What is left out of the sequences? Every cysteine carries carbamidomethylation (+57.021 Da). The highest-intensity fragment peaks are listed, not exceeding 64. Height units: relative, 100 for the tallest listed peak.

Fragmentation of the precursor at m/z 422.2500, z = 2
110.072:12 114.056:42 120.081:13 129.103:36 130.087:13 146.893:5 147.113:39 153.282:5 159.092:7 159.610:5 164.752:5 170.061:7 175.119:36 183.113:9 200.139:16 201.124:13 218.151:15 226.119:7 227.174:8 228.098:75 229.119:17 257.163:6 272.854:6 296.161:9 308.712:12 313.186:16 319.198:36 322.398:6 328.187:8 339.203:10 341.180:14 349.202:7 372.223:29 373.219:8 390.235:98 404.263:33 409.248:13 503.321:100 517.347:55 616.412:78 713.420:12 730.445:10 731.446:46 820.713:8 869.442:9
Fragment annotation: {"y1+": 147.113, "y2+": 218.151, "y3+": 319.198, "y4+": 390.235, "y5+": 503.321, "y6+": 616.412, "y7+": 730.445, "b1+": 114.056, "b2+": 228.098, "b3+": 341.180, "y1-H2O+": 129.103, "y1-NH3+": 130.087, "y2-H2O+": 200.139, "y2-NH3+": 201.124, "y4-H2O+": 372.223, "y7-NH3+": 713.420, "a3+": 313.186, "int(LL)": 227.174}
Candidate: (ac)-ANLLATAK
Probability: 0.99
Competing matches: nothing close
Modifications: acetylation on the N-terminus | Source protein: NAD-capped RNA hydrolase NUDT12 (NUDT12, Q9BQG2) | Residues: 95-102 | Species: Homo sapiens | Stretches of unproven order: none

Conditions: The sample was obtained from Homo sapiens. These are HCD spectra.